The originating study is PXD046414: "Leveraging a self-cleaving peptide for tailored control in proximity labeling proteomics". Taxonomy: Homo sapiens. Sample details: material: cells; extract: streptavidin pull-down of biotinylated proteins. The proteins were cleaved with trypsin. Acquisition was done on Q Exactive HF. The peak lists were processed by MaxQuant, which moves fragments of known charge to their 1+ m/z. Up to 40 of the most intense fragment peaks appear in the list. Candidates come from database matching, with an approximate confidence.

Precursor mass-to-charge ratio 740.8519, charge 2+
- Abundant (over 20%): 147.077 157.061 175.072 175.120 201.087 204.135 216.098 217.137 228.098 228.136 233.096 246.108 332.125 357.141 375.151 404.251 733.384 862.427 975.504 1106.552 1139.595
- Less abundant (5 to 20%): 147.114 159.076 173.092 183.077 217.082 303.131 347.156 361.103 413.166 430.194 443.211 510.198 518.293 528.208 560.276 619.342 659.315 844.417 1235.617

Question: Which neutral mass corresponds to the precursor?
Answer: 1479.689 Da = 2 × (m/z − 1.00728).

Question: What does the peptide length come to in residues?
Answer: A total of 14 residues.

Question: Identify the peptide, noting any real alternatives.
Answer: SSAEMIENTNSLGK
Confidence in the match: high

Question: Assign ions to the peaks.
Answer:
| m/z | ion |
|---|---|
| 147.114 | y1 |
| 204.135 | y2 |
| 404.251 | y4 |
| 518.293 | y5 |
| 619.342 | y6 |
| 733.384 | y7 |
| 862.427 | y8 |
| 975.504 | y9 |
| 1106.552 | y10 |
| 175.072 | b2 |
| 246.108 | b3 |
| 375.151 | b4 |
| 844.417 | y8-H2O |
| 157.061 | b2-H2O |
| 228.098 | b3-H2O |
| 357.141 | b4-H2O |
| 147.077 | a2 |
| 347.156 | a4 |
| 159.076 | int. SA |
| 173.092 | int. AE-CO |
| 183.077 | int. AE-H2O |
| 201.087 | int. AE |
| 216.098 | int. NT |
| 303.131 | int. TNS |
| 332.125 | int. AEM |

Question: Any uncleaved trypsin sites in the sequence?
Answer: Zero.

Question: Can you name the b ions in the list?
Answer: b2, b3 and b4.

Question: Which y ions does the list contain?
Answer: y1, y2, y4, y5, y6, y7, y8, y9 and y10.